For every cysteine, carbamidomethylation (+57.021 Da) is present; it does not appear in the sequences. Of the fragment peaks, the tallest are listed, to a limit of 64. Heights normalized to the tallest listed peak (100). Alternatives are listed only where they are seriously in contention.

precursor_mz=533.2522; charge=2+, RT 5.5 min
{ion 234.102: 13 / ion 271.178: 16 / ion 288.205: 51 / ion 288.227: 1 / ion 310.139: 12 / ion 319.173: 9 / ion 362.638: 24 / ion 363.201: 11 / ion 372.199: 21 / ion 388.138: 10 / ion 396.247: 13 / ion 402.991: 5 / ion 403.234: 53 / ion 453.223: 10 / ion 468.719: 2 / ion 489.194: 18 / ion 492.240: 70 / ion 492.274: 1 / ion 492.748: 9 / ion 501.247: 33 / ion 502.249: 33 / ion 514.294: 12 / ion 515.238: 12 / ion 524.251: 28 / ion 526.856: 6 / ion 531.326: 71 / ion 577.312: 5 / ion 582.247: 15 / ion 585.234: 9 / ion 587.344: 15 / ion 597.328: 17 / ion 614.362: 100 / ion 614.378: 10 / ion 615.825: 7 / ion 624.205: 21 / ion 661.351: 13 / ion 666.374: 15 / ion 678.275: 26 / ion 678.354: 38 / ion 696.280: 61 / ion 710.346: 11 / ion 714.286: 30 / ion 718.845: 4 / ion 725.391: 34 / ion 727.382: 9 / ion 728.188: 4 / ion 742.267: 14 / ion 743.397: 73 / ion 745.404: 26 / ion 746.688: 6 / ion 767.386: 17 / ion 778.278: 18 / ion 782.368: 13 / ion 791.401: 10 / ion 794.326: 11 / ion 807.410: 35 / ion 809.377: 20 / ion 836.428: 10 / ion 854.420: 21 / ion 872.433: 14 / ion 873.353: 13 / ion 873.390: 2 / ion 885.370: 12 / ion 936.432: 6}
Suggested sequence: EEEM[+15.9949]KDLR - 99%
Chemical formula: C42H72N12O18S | Monoisotopic mass: 1064.4808 Da | Precursor mass error: +8.5 ppm | Explained intensity: 37% | Bonds covered: 6 of 7 | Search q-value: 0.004 | Source protein: Keratin, type I cytoskeletal 10 (KRT10, P13645) | Protein positions: 288-295 | Observed mass: 1064.490 Da | Termini: one end was not made by the enzyme | Order taken from the database: L7-R8
Marked peaks:
{ion 234.102: 13 unknown / ion 271.178: 16 y2-NH3 / ion 288.205: 51 y2 / ion 288.227: 1 unknown / ion 310.139: 12 unknown / ion 319.173: 9 unknown / ion 362.638: 24 unknown / ion 363.201: 11 unknown / ion 372.199: 21 unknown / ion 388.138: 10 b3 / ion 396.247: 13 unknown / ion 402.991: 5 unknown / ion 403.234: 53 y3 / ion 453.223: 10 unknown / ion 468.719: 2 y7++ / ion 489.194: 18 unknown / ion 492.240: 70 unknown / ion 492.274: 1 unknown / ion 492.748: 9 unknown / ion 501.247: 33 precursor-CH4SO++ / ion 502.249: 33 unknown / ion 514.294: 12 y4-NH3 / ion 515.238: 12 unknown / ion 524.251: 28 precursor-H2O++ / ion 526.856: 6 unknown / ion 531.326: 71 y4 / ion 577.312: 5 unknown / ion 582.247: 15 unknown / ion 585.234: 9 unknown / ion 587.344: 15 unknown / ion 597.328: 17 unknown / ion 614.362: 100 y5-CH4SO / ion 614.378: 10 unknown / ion 615.825: 7 unknown / ion 624.205: 21 unknown / ion 661.351: 13 unknown / ion 666.374: 15 unknown / ion 678.275: 26 unknown / ion 678.354: 38 y5 / ion 696.280: 61 unknown / ion 710.346: 11 unknown / ion 714.286: 30 unknown / ion 718.845: 4 unknown / ion 725.391: 34 unknown / ion 727.382: 9 unknown / ion 728.188: 4 unknown / ion 742.267: 14 unknown / ion 743.397: 73 unknown / ion 745.404: 26 unknown / ion 746.688: 6 unknown / ion 767.386: 17 unknown / ion 778.278: 18 b6 / ion 782.368: 13 unknown / ion 791.401: 10 unknown / ion 794.326: 11 unknown / ion 807.410: 35 y6 / ion 809.377: 20 unknown / ion 836.428: 10 unknown / ion 854.420: 21 unknown / ion 872.433: 14 unknown / ion 873.353: 13 b7-H2O / ion 873.390: 2 unknown / ion 885.370: 12 unknown / ion 936.432: 6 y7}

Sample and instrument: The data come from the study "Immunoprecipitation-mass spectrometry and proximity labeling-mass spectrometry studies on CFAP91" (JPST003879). The biological source of the sample is Mus musculus. Sample details: method: nanoLC-MS/MS, timsTOF Pro. enzyme=trypsin.